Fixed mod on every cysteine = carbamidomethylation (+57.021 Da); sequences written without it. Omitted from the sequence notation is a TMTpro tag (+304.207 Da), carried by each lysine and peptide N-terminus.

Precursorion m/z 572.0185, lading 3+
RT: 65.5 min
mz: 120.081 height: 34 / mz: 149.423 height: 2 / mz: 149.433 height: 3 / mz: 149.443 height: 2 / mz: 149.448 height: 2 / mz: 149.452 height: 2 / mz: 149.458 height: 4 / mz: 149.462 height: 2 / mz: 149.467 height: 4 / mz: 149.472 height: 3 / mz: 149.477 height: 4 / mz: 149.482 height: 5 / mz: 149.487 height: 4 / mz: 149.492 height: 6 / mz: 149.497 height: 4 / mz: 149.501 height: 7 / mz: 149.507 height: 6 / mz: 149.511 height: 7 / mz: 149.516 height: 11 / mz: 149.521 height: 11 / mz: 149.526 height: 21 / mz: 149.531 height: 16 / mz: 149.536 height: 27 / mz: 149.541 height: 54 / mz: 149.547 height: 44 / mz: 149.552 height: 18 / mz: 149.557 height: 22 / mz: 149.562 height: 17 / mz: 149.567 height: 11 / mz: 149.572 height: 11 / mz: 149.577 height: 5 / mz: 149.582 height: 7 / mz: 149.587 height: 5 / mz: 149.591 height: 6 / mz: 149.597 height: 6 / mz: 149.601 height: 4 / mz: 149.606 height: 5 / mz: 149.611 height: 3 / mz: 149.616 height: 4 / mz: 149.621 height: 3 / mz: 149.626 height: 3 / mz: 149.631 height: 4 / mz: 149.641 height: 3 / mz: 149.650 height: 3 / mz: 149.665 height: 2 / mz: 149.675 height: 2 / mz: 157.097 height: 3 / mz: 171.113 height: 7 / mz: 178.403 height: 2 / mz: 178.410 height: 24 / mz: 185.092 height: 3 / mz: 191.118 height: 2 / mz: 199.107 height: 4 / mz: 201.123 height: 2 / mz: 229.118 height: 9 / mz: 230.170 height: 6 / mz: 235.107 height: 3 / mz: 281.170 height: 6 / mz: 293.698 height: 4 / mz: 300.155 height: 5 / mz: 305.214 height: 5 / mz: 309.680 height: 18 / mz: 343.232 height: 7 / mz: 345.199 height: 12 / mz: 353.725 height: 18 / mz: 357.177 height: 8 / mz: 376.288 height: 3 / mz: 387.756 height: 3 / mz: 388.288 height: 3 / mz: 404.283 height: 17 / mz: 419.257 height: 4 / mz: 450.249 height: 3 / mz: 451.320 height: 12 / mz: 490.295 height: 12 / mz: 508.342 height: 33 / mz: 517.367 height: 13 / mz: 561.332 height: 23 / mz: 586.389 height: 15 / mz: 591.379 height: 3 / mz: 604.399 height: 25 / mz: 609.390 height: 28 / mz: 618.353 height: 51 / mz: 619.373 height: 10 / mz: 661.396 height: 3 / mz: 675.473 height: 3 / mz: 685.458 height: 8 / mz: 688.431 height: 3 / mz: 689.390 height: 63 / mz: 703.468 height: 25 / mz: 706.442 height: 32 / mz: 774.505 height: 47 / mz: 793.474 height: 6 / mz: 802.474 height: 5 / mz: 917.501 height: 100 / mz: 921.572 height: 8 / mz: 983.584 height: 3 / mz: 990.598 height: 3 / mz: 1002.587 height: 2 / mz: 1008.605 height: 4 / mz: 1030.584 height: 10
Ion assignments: 451.320 -> y1+ +K | 508.342 -> y2+ +G | 609.390 -> y3+ +T | 706.442 -> y4+ +P | 353.725 -> y4++ | 793.474 -> y5+ +S | 404.283 -> b1+ +V | 517.367 -> b2+ +I | 604.399 -> b3+ +S | 703.468 -> b4+ +V | 774.505 -> b5+ +A | 921.572 -> b6+ +F | 1008.605 -> b7+ +S | 591.379 -> y3-H2O+ | 688.431 -> y4-H2O+ | 586.389 -> b3-H2O+ | 685.458 -> b4-H2O+ | 990.598 -> b7-H2O+ | 376.288 -> a1+ | 675.473 -> a4+ | 120.081 -> F immonium | 305.214 -> whole tag
Assignment: VISVAFSPTGK - 99%
PTMs: only the fixed ones; Monoisotopic mass: 1713.0322 Da; Matched intensity: 30%; Backbone bonds with an ion: 10 of 10; Protein match: Notchless protein homolog 1 (NLE1, Q9NVX2); Residues: 117-127; Species: Homo sapiens; Neutral mass: 1713.034 Da

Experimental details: The biological source of the sample is Homo sapiens. Experimental condition: strain: HCT116; material: cell lysate; extract: soluble fraction after 48-58 °C heat gradient; multiplexed treatments: water control, O-acetyl-ADP-ribose, ADP-ribose, nicotinamide, NAD, AMP (1 mM each). Proteolysis was carried out with trypsin. Which instrument and fragmentation? Orbitrap Fusion Lumos and HCD.